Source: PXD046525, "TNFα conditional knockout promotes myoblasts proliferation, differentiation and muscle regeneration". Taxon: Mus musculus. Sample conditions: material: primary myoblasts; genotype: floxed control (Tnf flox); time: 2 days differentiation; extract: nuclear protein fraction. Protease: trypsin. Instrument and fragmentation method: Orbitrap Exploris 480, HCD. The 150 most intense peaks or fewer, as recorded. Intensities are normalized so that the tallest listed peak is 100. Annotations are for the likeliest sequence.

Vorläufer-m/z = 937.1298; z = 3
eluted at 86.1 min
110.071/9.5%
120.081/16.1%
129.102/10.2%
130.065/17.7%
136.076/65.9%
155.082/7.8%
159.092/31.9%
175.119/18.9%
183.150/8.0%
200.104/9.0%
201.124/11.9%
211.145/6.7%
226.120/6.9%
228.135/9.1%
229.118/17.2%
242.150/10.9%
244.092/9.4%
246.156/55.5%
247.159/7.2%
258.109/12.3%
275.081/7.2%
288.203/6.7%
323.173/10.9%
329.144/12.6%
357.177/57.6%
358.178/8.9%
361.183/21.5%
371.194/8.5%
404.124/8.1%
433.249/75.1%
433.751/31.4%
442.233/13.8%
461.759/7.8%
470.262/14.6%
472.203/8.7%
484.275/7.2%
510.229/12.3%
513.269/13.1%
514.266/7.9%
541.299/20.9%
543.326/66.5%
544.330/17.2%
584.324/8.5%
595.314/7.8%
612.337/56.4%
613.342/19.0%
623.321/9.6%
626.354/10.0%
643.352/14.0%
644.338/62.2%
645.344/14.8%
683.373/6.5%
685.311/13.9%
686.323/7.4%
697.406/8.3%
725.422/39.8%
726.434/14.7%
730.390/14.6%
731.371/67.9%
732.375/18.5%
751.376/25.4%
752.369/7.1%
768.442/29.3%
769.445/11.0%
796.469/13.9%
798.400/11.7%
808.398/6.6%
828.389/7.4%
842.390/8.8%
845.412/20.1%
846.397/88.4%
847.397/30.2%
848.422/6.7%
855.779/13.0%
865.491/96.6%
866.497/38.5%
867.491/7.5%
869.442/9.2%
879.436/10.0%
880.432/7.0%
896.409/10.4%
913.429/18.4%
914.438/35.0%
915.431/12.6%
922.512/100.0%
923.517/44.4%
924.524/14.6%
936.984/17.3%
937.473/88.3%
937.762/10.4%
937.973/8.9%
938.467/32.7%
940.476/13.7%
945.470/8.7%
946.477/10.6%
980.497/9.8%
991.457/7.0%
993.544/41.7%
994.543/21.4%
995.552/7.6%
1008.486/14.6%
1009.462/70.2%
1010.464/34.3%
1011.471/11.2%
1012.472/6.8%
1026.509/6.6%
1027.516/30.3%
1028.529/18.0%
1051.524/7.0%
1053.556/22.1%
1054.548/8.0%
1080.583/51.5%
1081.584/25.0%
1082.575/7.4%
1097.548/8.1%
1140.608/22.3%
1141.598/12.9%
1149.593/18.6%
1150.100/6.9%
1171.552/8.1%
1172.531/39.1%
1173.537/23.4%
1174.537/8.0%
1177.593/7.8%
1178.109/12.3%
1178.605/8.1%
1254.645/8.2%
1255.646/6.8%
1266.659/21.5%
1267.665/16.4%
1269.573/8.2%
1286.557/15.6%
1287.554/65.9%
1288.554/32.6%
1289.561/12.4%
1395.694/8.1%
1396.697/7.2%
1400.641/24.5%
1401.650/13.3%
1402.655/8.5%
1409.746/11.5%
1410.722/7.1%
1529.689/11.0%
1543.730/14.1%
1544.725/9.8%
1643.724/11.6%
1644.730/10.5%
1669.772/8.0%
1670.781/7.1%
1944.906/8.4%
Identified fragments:
175.119	y1
288.203	y2
543.326	y5
768.442	y7
865.491	y8
433.249	y8²⁺
922.512	y9
461.759	y9²⁺
993.544	y10
1080.583	y11
1266.659	y12
1395.694	y13
1669.772	y15
510.229	b5
623.321	b6
751.376	b7
914.438	b8
1027.516	b9
514.266	b9²⁺
1140.608	b10
1254.645	b11
1543.730	b13
1944.906	b17
226.120	internal-AGP
323.173	internal-PPQ
404.124	internal-NC(+57.02)E
110.071	Imm-H
136.076	Imm-Y
159.092	Imm-W
433.751	y8²⁺ M+1
544.330	y5 M+1
769.445	y7 M+1
866.497	y8 M+1
923.517	y9 M+1
924.524	y9 M+2
994.543	y10 M+1
995.552	y10 M+2
1081.584	y11 M+1
1255.646	b11 M+1
1267.665	y12 M+1
1396.697	y13 M+1
1544.725	b13 M+1
1670.781	y15 M+1
Plausible peptides:
#1 GHSDILQYLLNC(+57.02)EWSAGPPQPGTLR (99%)
Modified residues: carbamidomethylation on C12
Elemental formula: C124H189N35O38S
Precursor mass error: +0.8 ppm
Matched intensity: 37%
Protein match: Protein TANC1 (Tanc1, Q0VGY8)
Taxon: Mus musculus
Observed mass: 2808.368 Da
Residues whose order the peaks leave open: G1-I5, P19-Q20, P21-T23
Likely also present: VEQIAAIAQELNELDYYDSPSVNAR, 3+, precursor 936.80. Ions: b2 229.118, y2 246.156, b3 357.177, b4 470.262, b5 541.299, b6 612.337, y6 643.352, b7 725.422, y7 730.390, y8 845.412, b10 1053.556